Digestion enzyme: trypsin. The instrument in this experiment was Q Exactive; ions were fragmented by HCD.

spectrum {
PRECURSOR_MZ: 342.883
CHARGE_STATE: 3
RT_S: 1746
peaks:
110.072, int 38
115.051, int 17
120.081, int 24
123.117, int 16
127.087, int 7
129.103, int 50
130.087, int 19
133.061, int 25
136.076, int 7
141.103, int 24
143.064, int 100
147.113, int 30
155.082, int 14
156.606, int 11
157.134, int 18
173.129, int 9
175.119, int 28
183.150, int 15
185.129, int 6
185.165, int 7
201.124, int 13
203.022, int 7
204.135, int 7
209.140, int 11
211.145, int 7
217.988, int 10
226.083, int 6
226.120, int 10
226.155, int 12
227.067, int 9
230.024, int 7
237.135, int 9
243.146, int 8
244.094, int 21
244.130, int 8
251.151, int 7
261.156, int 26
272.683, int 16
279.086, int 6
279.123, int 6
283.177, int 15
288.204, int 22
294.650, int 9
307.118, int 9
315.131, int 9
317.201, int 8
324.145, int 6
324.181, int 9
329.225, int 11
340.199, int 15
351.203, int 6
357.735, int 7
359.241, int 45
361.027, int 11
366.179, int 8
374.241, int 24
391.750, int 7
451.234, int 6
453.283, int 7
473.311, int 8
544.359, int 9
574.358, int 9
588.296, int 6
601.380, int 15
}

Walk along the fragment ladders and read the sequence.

Precursor at m/z 342.883 and 3+, hence neutral mass 1025.627 Da.

Beginning at water plus a proton (19.018), read the y ions from the C-terminus:
y1 147.113: +128.095 = K
y2 261.156: +114.043 = N
y3 374.241: +113.085 = L/I
y4 473.311: +99.070 = V
y5 574.358: +101.047 = T
Gap from the last y ion to MH+: 452.28 = a gap, left open

b ions read from the N-terminal end; the starting point is a proton (1.007):
b? 340.199: +339.192 = a gap, left open
b? 453.283: +113.084 = L/I

Putting the steps together: (339.192 Da)LTVLNK. This is not a full sequence. Each L may be isoleucine.

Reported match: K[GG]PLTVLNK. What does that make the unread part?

339.192 = K[GG]P (calculated 339.191)
Peptide mass: 1025.623 Da (calculated).

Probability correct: 99%
Peak labels:
- y1-H2O, 129.103
- y1-NH3, 130.087
- y1, 147.113
- y2-H2O, 243.146
- y2-NH3, 244.130
- y2, 261.156
- b2, 340.199
- y3, 374.241
- b3, 453.283
- y4, 473.311
- y5, 574.358